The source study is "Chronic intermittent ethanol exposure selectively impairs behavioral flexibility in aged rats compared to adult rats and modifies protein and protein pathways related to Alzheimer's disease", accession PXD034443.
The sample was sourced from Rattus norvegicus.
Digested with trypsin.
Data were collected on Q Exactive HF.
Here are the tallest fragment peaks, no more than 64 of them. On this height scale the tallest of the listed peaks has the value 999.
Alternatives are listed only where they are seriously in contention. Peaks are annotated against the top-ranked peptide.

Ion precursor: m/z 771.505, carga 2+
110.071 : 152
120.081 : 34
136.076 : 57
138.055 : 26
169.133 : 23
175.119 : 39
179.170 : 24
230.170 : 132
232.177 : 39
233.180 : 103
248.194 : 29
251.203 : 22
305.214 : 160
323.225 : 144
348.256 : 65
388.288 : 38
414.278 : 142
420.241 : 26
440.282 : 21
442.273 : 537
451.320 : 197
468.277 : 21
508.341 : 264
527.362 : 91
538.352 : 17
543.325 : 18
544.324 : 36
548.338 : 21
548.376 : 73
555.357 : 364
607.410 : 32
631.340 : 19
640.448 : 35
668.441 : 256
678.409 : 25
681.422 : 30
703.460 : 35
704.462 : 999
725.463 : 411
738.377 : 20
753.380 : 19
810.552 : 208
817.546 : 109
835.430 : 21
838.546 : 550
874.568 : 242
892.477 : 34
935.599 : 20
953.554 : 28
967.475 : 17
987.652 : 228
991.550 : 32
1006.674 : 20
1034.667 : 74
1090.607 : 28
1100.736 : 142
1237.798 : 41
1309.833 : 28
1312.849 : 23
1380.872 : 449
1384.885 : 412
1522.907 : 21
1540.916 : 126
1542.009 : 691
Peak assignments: 451.320 [y1 +K[TMTpro]] | 508.341 [y2 +G] | 607.410 [y3 +V] | 704.462 [y4 +P] | 817.546 [y5 +L] | 874.568 [y6 +G] | 987.652 [y7 +L] | 1100.736 [y8 +I] | 442.273 [b1 +[TMTpro]-H] | 555.357 [b2 +I] | 668.441 [b3 +L] | 725.463 [b4 +G] | 838.546 [b5 +L] | 935.599 [b6 +P] | 1034.667 [b7 +V] | 414.278 [a1] | 527.362 [a2] | 640.448 [a3] | 810.552 [a5] | 1006.674 [a7] | 1542.009 [prec] | 110.071 [immonium H] | 305.214 [tag ion]
Top hit: [TMTpro]-HILGLPVGK[TMTpro]
Probability: 99%
Formula: C60[13C]14H126N14[15N]4O16 | Bonds covered: 8 of 8 | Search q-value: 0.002 | Protein: NADH-cytochrome b5 reductase 1 (Cyb5r1, Q5EB81) | Location: 73-81 | Precursor neutral mass: 1540.995 Da | Order not shown by the fragments: none